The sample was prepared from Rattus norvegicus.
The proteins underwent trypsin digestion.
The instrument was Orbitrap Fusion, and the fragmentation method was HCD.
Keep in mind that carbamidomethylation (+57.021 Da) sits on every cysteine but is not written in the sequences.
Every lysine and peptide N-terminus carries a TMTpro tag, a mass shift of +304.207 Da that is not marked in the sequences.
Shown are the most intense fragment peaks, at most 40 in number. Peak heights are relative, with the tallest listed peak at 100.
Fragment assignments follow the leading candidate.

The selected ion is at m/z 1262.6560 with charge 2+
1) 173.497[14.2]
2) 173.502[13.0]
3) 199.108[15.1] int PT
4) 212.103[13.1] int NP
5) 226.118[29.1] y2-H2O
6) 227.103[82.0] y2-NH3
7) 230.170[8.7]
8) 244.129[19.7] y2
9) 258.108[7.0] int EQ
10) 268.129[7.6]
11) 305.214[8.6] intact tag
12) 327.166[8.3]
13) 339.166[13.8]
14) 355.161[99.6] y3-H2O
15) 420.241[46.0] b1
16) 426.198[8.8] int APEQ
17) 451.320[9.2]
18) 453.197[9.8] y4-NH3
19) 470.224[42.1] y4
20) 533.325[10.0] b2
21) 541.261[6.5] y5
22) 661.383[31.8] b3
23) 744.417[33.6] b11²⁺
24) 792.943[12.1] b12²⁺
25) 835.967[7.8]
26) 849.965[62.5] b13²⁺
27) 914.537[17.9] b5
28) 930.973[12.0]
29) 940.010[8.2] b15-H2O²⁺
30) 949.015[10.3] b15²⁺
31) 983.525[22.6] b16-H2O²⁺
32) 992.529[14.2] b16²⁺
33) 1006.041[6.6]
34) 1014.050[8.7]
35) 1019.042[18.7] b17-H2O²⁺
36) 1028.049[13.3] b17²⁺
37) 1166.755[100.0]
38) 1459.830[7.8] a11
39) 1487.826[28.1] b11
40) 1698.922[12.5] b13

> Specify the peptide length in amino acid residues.
Peptide length = 21 residues.

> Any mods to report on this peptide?
No modification to report.

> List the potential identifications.
- DIQPRPPPPANPNPTSAPEQP | 99%

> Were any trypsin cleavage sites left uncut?
Zero.